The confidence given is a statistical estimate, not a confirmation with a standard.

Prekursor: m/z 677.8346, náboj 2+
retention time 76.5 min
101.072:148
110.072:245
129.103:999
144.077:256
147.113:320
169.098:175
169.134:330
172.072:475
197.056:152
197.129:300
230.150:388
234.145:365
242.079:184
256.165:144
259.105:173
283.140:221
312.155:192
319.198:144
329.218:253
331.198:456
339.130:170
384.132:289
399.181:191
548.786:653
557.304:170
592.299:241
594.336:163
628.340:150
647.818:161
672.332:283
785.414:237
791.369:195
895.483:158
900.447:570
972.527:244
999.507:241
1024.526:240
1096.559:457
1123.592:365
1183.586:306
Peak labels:
ion	m/z
y1	147.113
y3	319.198
y5	557.304
y6	672.332
y7	785.414
y8	900.447
y9	999.507
y10	1096.559
y10^2	548.786
y11	1183.586
y11^2	592.299
b1	172.072
b2	259.105
y1-H2O	129.103
b2-NH3	242.079
b3-NH3	339.130
a1	144.077
internal-PV-CO	169.134
internal-PV	197.129
internal-PVD	312.155
immonium Q	101.072
immonium H	110.072
Putative IDs:
* [Carbamyl]-QSPVDIDTHTAK (very high)
Mods: carbamylation on the N-terminus
Elemental formula: C56H91N17O22
Mass error: +1.6 ppm
Protein match: Carbonic anhydrase 2 (CA2, P00918)
Residues: 28-39
Protein's organism: Homo sapiens
Precursor neutral mass: 1353.655 Da
Order not shown by the fragments: T8-H9, T10-A11

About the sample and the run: The sample under study is from Homo sapiens. The sample: material: cell line; strain: IGROV1CP. Proteins were cut into peptides with trypsin. For these spectra the fragmentation method was HCD.